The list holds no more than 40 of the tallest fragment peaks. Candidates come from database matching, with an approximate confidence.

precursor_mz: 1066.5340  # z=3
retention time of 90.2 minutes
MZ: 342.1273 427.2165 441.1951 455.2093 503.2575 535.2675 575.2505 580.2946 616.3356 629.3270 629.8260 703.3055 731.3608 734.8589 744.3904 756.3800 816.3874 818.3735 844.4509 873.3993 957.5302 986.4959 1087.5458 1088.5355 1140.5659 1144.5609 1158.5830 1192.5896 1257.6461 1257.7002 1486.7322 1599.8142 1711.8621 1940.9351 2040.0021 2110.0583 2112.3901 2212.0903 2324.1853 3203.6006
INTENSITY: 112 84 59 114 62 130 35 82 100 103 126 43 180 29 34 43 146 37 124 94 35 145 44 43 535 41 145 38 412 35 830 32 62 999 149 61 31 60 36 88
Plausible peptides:
- VIQC[+57.0215]SDLGLTAVPEDIPDDTTLLDLQNNK, probability 0.99
Formula: C136H225N35O51S | Theoretical neutral mass: 3196.5809 Da | Error: -0.2 ppm | Explained intensity: 85% | Backbone bonds with an ion: 14 of 28 | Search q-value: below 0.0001 | Source protein: Decorin (dcn, A0A8C9YU28) | Measured neutral mass: 3196.580 Da
Ion assignments:
ion	m/z
internal-PED	342.1273
internal-VPED	441.1951
internal-PEDI	455.2093
y4	503.2575
y5	616.3356
y11-NH3^2+	629.3270
y11-NH3^2+ isotope	629.8260
b6	703.3055
y6	731.3608
y13-H2O^2+	734.8589
b7	816.3874
y7	844.4509
b8	873.3993
y8	957.5302
b9	986.4959
b10	1087.5458
b11-H2O	1140.5659
b11	1158.5830
b12	1257.6461
y13	1486.7322
y14	1599.8142
b16	1711.8621
y17	1940.9351
y18	2040.0021
y20	2212.0903

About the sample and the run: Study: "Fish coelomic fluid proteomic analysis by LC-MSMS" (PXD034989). Enzyme used for proteolysis: trypsin. The measurements were made on timsTOF Pro.